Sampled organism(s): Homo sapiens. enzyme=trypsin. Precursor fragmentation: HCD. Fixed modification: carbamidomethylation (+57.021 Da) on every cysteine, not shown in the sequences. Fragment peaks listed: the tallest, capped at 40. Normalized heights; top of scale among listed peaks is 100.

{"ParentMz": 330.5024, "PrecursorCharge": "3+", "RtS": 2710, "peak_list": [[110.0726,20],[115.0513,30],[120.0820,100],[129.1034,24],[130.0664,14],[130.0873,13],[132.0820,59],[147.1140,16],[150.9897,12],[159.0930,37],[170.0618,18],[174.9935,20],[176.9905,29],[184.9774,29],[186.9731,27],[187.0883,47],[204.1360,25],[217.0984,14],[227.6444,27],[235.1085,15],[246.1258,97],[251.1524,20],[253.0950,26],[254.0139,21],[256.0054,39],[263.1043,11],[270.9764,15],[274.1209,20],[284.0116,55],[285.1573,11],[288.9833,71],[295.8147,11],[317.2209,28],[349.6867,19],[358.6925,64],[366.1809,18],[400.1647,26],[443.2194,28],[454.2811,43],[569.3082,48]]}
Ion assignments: y1 +K 147.11, y2 +G 204.14, y3 +L 317.22, y4 +H 454.28, y4(2+) 227.64, y5 +N[+0.9840] 569.31, y5(2+) 285.16, y6(2+) +F 358.69, b2 +SW 274.12, y1-18 129.10, y1-17 130.09, y7-17(2+) 443.22, a2 246.13, int FN[+0.9840]-28 235.11, int HL 251.15, int N[+0.9840]H 253.10, int FN[+0.9840] 263.10, int N[+0.9840]HL 366.18, int FN[+0.9840]H 400.16, imm H 110.07, imm F 120.08, imm W 159.09
First choice: SWFN[+0.9840]HLGK [99%]
Calculated mass: 988.4767 Da; Error: +8.8 ppm; Matched intensity: 58%; From protein: Polypeptide N-acetylgalactosaminyltransferase 16 (GALNT16, Q8N428); Protein positions: 302-309